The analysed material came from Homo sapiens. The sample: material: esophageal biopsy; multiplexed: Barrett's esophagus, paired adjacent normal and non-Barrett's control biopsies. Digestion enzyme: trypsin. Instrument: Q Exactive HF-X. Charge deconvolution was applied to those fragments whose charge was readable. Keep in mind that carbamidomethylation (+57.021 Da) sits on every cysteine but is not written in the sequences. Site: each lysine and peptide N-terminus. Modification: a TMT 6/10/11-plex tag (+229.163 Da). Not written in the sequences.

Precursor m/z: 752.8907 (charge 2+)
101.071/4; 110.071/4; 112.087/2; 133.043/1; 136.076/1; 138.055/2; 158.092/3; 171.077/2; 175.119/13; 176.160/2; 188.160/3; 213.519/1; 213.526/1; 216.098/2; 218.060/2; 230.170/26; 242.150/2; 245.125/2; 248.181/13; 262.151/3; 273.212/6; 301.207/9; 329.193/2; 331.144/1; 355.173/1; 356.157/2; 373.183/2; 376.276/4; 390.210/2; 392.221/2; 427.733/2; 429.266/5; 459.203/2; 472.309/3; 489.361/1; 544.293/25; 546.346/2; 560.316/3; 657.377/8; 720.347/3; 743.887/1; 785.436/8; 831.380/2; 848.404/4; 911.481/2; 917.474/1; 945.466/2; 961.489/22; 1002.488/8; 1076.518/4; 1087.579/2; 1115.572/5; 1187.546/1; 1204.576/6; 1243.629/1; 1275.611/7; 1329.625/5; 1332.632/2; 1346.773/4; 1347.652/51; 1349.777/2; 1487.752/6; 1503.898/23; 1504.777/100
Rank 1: AQDIQCGLQSR (very strong, 99%)
Chemical formula: C58[13C]4H106N19[15N]O21S
Share of listed intensity explained: 65%
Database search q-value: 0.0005
Source protein: NudC domain-containing protein 2 (NUDCD2, Q8WVJ2)
Location: 40-50
Organism: Homo sapiens
Measured neutral mass: 1503.767 Da
Explained peaks:
101.071,imm(Q)
112.087,imm(R-NH3)
133.043,imm(C(cam))
158.092,y1-NH3
175.119,y1
230.170,cleaved tag
245.125,y2-NH3
262.151,y2
273.212,a1
301.207,b1
331.144,internal CGL
373.183,y3-NH3
390.210,y3
429.266,b2
459.203,internal IQCG
544.293,b3
560.316,y5
657.377,b4
720.347,y6
743.887,precursor-H2O++
785.436,b5
831.380,y7-NH3
848.404,y7
917.474,a6
945.466,b6
961.489,y8
1002.488,b7
1076.518,y9
1087.579,a8
1115.572,b8
1187.546,y10-NH3
1204.576,y10
1243.629,b9
1504.777,precursor